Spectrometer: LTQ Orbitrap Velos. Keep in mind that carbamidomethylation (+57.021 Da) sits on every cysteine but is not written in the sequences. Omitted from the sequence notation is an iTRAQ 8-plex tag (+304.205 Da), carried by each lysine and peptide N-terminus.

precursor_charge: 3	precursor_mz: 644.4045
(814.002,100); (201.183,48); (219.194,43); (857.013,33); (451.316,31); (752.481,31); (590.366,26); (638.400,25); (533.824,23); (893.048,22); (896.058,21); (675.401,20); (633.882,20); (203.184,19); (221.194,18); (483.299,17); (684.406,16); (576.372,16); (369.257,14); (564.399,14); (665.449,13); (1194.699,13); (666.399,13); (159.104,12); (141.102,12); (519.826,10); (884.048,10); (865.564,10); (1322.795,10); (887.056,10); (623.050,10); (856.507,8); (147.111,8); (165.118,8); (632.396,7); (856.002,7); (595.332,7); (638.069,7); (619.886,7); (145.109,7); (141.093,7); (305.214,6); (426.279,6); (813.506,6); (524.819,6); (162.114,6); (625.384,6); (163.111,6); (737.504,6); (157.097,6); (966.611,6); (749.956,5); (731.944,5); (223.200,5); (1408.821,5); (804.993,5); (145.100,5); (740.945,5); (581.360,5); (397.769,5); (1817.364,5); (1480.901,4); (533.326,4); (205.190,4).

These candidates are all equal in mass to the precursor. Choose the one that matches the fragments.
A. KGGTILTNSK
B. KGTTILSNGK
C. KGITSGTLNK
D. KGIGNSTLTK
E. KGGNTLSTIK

Option E. Count of matched b and y ions: 8 for A, 7 for B, 7 for C, 9 for D and 18 for E.

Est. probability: 99%
Labelled peaks: cleaved tag at 305.214, b1^2+ at 369.257, b2^2+ at 397.769, b3^2+ at 426.279, y1 at 451.316, b4^2+ at 483.299, b5-18^2+ at 524.819, b5^2+ at 533.824, y2 at 564.399, b6-18^2+ at 581.360, b6^2+ at 590.366, b7^2+ at 633.882, prec-18^3+ at 638.400, y3 at 665.449, b8-18^2+ at 675.401, b8^2+ at 684.406, b9-18^2+ at 731.944, b1 at 737.504, b9^2+ at 740.945, y4 at 752.481, y5 at 865.564, y6 at 966.611, y9 at 1194.699, b9 at 1480.901